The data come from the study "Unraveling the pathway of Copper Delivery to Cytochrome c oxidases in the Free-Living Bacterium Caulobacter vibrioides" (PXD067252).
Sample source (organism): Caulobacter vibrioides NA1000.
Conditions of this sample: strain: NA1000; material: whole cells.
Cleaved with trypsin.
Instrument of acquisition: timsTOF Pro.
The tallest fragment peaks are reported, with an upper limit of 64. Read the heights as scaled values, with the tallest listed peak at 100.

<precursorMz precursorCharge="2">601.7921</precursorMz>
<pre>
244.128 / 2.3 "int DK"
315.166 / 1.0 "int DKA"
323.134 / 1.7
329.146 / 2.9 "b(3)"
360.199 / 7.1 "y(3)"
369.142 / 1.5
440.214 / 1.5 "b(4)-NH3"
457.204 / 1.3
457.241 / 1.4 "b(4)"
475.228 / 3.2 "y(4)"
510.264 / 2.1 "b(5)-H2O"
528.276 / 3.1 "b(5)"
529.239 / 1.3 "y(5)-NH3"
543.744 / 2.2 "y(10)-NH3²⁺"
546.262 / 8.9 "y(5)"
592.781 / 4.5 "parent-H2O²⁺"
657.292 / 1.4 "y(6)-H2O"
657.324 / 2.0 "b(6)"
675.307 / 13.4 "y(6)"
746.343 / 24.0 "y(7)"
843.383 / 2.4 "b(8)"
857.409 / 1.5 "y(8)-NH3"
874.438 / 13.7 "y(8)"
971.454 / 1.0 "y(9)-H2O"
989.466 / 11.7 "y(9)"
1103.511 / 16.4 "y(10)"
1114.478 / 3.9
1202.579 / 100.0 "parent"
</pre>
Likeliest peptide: VNDKAEADANR
Probability: 0.99
Could also be: none
Modifications: none
Mass error: +0.8 ppm
Cleavages seen: 8 of 10
From protein: Tyrosine--tRNA ligase (tyrS, B8GWL9)
Species: Caulobacter vibrioides
Stretches of unproven order: A9-R11